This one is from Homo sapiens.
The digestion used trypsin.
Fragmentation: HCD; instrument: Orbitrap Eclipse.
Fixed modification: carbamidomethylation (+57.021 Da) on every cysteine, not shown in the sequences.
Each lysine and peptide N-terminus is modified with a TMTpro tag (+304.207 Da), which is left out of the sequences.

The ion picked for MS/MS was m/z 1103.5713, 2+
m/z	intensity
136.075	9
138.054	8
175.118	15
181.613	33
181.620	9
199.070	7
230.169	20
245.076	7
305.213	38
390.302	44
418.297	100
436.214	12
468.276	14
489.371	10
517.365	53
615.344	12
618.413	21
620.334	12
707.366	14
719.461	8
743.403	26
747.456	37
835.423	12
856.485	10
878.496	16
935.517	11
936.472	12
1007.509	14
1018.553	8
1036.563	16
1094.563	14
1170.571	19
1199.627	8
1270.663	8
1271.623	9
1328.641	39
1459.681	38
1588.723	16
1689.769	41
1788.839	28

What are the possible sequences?
#1 LVTEMGTYATQSALSSSR (near certain)

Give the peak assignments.
136.075 (Imm-Y), 175.118 (y1), 305.213 (cleaved tag), 390.302 (a1), 418.297 (b1), 436.214 (y4), 489.371 (a2), 517.365 (b2), 618.413 (b3), 620.334 (y6), 707.366 (y7), 719.461 (a4), 747.456 (b4), 835.423 (y8), 878.496 (b5), 935.517 (b6), 936.472 (y9), 1007.509 (y10), 1018.553 (b7-H2O), 1036.563 (b7), 1094.563 (precursor-H2O^2), 1170.571 (y11), 1199.627 (b8), 1270.663 (b9), 1271.623 (y12), 1328.641 (y13), 1459.681 (y14), 1588.723 (y15), 1689.769 (y16), 1788.839 (y17)

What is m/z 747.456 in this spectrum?
The ion b4 accounts for m/z 747.456: the first 4 residues (LVTE), charge 1+.

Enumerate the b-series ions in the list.
b1, b2, b3, b4, b5, b6, b7, b8 and b9.

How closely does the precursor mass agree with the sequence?
theoretical_mz=1103.5709; error=+0.4 ppm.